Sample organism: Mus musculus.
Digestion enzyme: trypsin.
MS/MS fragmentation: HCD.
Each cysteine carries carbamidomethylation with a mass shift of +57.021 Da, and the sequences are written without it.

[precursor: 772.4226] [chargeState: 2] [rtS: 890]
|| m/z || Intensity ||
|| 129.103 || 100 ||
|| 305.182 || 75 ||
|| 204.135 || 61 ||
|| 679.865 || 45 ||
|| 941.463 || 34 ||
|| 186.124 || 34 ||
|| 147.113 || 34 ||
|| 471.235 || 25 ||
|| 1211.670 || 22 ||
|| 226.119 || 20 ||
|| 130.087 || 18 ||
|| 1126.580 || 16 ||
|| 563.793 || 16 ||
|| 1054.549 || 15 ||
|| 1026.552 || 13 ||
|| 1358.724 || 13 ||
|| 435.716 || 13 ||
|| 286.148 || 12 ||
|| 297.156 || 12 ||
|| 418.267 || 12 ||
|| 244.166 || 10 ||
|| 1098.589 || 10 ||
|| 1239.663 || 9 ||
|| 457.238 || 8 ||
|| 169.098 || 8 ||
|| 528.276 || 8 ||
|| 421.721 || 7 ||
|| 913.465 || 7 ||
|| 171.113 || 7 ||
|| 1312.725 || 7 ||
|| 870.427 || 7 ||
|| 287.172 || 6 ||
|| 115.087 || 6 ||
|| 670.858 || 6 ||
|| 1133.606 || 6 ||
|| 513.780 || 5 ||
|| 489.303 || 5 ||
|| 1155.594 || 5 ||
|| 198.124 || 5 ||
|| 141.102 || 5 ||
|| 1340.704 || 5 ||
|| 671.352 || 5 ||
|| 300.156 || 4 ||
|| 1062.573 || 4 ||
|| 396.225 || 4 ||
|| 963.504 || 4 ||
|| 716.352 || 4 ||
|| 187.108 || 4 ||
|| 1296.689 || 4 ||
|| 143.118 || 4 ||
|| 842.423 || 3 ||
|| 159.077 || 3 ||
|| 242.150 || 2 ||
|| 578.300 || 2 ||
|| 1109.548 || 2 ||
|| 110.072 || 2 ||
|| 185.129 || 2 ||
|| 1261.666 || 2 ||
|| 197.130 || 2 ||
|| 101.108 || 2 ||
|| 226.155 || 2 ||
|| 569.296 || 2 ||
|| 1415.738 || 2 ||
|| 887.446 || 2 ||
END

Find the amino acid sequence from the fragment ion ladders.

The precursor at m/z 772.4226, charge 2+, has a neutral mass of 1542.831 Da.

y ladder from the C-terminus, baseline water + proton = 19.018:
y1 147.113: +128.095 = K
y2 204.135: +57.022 = G
y3 305.182: +101.047 = T
y4 418.267: +113.085 = L/I
y5 489.303: +71.036 = A
y(n) 963.504: +474.201 = a stretch of undetermined residues
y(n) 1062.573: +99.069 = V
y(n) 1133.606: +71.033 = A
y(n) 1261.666: +128.060 = Q
y(n) 1358.724: +97.058 = P
Whole peptide (MH+) minus the last y ion: 185.11 = a gap (could be G + K, in either order)

With a proton (1.007) as the starting point, the b ladder from the N-terminus reads:
b2 186.124: +185.117 = a gap (could be G + K, in either order)
b(n) 1126.580: +940.456 = a stretch of undetermined residues
b(n) 1239.663: +113.083 = L/I
b(n) 1340.704: +101.041 = T
What remains between the final b ion and the whole peptide (MH+, less water)? 185.12 = a gap (could be G + K, in either order)

Partial sequence: (185.117 Da)PQAV(474.201 Da)ALTGK. L = Leu or Ile.

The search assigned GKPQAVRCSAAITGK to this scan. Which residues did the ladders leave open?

The gap of 185.117 is GK, calculated 185.116.
The gap of 474.201 is RC[Carbamidomethyl]SA, calculated 474.201.
Calculated mass 1542.830 Da; observed 1542.831 Da.

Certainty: 0.99
Interpreted peaks:
y1-H2O	129.10
y3	305.18
y2	204.14
y13++	679.87
b2	186.12
y1	147.11
a12	1211.67
internal PQ	226.12
y1-NH3	130.09
b11	1126.58
b11++	563.79
y13	1358.72
internal PQA	297.16
y4	418.27
a11	1098.59
b12	1239.66
b2-NH3	169.10
b10++	528.28
internal AV	171.11
y3-H2O	287.17
b13++	670.86
y11	1133.61
y5	489.30
internal PQ-CO	198.12
b13	1340.70
y13-NH3++	671.35
y10	1062.57
internal PQAV	396.23
y9	963.50
y2-NH3	187.11
internal AV-CO	143.12
internal SA	159.08
b11-NH3	1109.55
internal AI	185.13
y12	1261.67
imm. K	101.11
internal KP	226.16